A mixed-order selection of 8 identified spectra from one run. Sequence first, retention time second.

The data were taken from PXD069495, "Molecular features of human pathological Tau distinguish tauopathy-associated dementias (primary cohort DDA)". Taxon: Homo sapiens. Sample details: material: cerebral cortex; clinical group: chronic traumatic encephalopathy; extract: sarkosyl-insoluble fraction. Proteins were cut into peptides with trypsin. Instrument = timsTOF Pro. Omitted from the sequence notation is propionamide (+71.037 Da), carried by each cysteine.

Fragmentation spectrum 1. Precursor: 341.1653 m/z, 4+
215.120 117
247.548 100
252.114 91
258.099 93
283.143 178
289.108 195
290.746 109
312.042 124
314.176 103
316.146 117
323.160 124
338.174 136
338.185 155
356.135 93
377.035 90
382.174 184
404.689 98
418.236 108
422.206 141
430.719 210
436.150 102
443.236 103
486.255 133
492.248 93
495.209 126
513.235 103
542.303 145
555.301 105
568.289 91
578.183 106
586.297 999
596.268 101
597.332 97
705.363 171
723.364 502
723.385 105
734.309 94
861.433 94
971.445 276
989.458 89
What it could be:
  VCVEHHTFYR | very high
Interpreted peaks: 338.185 is y2; 422.206 is y6-NH3²⁺; 430.719 is y6²⁺; 568.289 is y4-H2O; 586.297 is y4; 705.363 is y5-H2O; 723.364 is y5; 971.445 is y7-H2O; 989.458 is y7
Retention time: 18.8 min

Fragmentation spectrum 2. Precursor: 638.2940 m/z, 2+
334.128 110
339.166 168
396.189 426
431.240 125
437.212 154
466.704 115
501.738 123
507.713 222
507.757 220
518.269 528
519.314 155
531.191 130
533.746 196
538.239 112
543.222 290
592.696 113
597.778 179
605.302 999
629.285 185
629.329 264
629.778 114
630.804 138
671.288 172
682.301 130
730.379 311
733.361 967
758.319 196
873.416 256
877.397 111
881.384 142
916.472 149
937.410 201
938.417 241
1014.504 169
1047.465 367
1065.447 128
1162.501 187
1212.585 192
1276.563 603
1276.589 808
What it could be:
  (-17.03)-QVQGM(+15.99)QSSQQR | very high
Interpreted peaks: 339.166 is b3; 396.189 is b4; 431.240 is y3; 518.269 is y4; 543.222 is b5; 605.302 is y5; 629.285 is precursor-H2O²⁺; 629.778 is precursor-NH3²⁺; 671.288 is b6; 733.361 is y6; 758.319 is b7; 873.416 is y8-CH4SO; 937.410 is y8; 1047.465 is y9-H2O
Retention time: 7.1 min

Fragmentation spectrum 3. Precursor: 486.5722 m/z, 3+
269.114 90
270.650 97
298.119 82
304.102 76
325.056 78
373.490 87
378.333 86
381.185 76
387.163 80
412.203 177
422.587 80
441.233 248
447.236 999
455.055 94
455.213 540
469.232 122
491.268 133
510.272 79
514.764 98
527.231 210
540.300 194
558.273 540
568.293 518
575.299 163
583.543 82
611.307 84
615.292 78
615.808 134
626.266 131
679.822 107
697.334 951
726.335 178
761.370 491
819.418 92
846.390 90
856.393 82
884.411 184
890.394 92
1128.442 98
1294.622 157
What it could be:
  VAHM(+15.99)IEWQGWGK | very high
Interpreted peaks: 381.185 is y6²⁺; 447.236 is y4; 455.213 is b4; 527.231 is int(HM(+15.99)IE); 540.300 is a5; 558.273 is y5-NH3; 568.293 is b5; 575.299 is y5; 679.822 is y11²⁺; 697.334 is b6; 761.370 is y6; 819.418 is b7-CH4SO
Retention time: 45.1 min

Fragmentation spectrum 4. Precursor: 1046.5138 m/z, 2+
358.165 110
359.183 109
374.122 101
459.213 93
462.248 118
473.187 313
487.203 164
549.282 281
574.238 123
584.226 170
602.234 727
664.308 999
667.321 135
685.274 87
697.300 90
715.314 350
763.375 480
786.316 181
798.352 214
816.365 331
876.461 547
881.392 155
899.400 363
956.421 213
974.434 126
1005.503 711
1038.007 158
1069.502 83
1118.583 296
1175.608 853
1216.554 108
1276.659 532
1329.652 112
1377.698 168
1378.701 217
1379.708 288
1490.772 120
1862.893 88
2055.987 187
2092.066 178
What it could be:
  DIEDELTTGLELVDSCIR | very high
Interpreted peaks: 358.165 is b3; 374.122 is int(EDE); 462.248 is y3; 473.187 is b4; 487.203 is int(IEDE); 549.282 is y4; 574.238 is a5; 584.226 is b5-H2O; 602.234 is b5; 664.308 is y5; 697.300 is b6-H2O; 715.314 is b6; 763.375 is y6; 798.352 is b7-H2O; 816.365 is b7; 876.461 is y7; 899.400 is b8-H2O; 956.421 is b9-H2O; 974.434 is b9; 1005.503 is y8; 1038.007 is precursor-NH3²⁺; 1069.502 is b10-H2O; 1118.583 is y9; 1175.608 is y10; 1216.554 is b11; 1276.659 is y11; 1329.652 is b12; 1377.698 is y12; 1378.701 is y12 13C; 1379.708 is y12 13C2; 1490.772 is y13
Retention time: 100.1 min

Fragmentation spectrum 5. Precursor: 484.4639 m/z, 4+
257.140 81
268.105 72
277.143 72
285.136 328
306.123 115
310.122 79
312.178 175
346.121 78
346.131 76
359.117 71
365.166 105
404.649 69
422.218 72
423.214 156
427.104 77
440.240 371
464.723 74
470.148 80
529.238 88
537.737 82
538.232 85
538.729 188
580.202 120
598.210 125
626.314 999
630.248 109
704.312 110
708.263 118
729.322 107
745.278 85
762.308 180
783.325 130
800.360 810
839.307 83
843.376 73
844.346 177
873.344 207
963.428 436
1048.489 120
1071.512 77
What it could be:
  VFHTEDDQYCWQHR | very high
Interpreted peaks: 257.140 is int(FH-CO); 285.136 is int(FH); 312.178 is y2; 359.117 is int(DDQ); 365.166 is b6²⁺; 423.214 is y3-NH3; 440.240 is y3; 537.737 is y7-NH3²⁺; 626.314 is y4; 729.322 is b6; 783.325 is y5-NH3; 800.360 is y5; 844.346 is b7; 963.428 is y6
Retention time: 32.1 min

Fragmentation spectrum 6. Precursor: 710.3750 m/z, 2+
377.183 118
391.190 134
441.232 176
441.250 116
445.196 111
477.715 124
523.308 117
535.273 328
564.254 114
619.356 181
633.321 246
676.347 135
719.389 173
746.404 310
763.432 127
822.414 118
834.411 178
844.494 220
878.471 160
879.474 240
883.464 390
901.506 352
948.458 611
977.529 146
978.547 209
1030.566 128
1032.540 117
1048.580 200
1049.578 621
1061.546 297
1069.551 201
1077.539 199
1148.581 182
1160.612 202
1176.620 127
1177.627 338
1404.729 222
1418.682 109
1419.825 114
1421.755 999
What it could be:
  SAISLNDALMWAK | very high
Interpreted peaks: 535.273 is y4; 719.389 is y6; 834.411 is y7; 948.458 is y8; 1061.546 is y9; 1148.581 is y10
Retention time: 81.2 min

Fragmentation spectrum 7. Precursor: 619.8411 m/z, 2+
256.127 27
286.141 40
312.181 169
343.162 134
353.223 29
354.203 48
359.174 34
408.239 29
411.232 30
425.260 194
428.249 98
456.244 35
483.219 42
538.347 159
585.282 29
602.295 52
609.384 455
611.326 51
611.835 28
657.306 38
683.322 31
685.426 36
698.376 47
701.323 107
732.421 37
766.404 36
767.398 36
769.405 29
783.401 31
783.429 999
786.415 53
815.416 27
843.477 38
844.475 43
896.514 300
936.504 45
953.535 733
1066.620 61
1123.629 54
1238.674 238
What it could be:
  DGLGLCALIHR | very high
Interpreted peaks: 286.141 is b3; 312.181 is y2; 343.162 is b4; 359.174 is int(LCA); 408.239 is y3-NH3; 425.260 is y3; 428.249 is a5; 456.244 is b5; 538.347 is y4; 609.384 is y5; 611.326 is precursor-NH3²⁺; 683.322 is b7-H2O; 701.323 is b7; 766.404 is y6-NH3; 783.429 is y6; 896.514 is y7; 936.504 is y8-NH3; 953.535 is y8; 1066.620 is y9; 1123.629 is y10; 1238.674 is precursor
Retention time: 64.3 min

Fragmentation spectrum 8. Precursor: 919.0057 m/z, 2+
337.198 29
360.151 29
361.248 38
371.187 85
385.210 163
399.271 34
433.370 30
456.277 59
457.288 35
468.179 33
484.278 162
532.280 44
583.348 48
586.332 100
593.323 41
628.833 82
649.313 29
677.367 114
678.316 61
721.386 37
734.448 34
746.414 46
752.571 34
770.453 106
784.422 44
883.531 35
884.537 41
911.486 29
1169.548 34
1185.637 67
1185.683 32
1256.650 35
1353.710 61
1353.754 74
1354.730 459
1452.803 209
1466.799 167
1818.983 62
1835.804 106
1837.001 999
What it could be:
  GVLDVPACQIAIRPEGK | very high
Interpreted peaks: 385.210 is b4; 484.278 is b5; 586.332 is y5; 593.323 is y10²⁺; 628.833 is y11²⁺; 677.367 is y12²⁺; 770.453 is y7; 784.422 is y14²⁺; 883.531 is y8; 1185.637 is y10; 1353.710 is y12; 1452.803 is y13; 1837.001 is precursor
Retention time: 61.6 min